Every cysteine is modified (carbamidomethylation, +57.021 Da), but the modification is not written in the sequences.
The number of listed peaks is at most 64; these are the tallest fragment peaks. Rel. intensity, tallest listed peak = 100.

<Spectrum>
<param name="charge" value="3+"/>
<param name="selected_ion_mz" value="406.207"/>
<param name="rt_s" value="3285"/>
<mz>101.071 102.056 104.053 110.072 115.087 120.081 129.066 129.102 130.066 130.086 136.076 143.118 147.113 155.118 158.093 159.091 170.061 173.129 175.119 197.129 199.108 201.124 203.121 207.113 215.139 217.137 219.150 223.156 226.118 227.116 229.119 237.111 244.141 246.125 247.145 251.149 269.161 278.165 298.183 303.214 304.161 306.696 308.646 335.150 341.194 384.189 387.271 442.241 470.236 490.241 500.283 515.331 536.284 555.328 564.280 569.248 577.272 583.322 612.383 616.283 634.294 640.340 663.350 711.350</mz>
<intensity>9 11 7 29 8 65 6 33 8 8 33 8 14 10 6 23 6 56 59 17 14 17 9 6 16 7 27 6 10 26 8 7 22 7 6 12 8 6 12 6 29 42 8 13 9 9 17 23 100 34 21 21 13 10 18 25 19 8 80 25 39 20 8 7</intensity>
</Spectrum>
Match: SRPELGSWER [firm]
PTMs: none
Calculated mass: 1215.5996 Da
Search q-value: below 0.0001
From protein: Glucosylceramidase (DPMN_085113, A0A9D3YG85)
Residues: 367-376
Precursor neutral mass: 1215.599 Da
Marked peaks: 102.056 [immonium E]; 158.093 [y1-NH3]; 159.091 [immonium W]; 175.119 [y1]; 227.116 [b2-NH3]; 237.111 [y3-NH3++]; 244.141 [b2]; 304.161 [y2]; 308.646 [y5-H2O++]; 341.194 [b3]; 442.241 [a4]; 470.236 [b4]; 490.241 [y3]; 555.328 [a5]; 577.272 [y4]; 583.322 [b5]; 616.283 [y5-H2O]; 634.294 [y5]; 640.340 [b6]

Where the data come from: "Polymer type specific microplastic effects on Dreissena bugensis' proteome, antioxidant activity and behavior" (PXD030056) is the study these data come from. organism=Dreissena rostriformis bugensis. Recorded for this sample: material: digestive gland. Proteolysis was carried out with trypsin. Spectrometer: Q Exactive HF-X.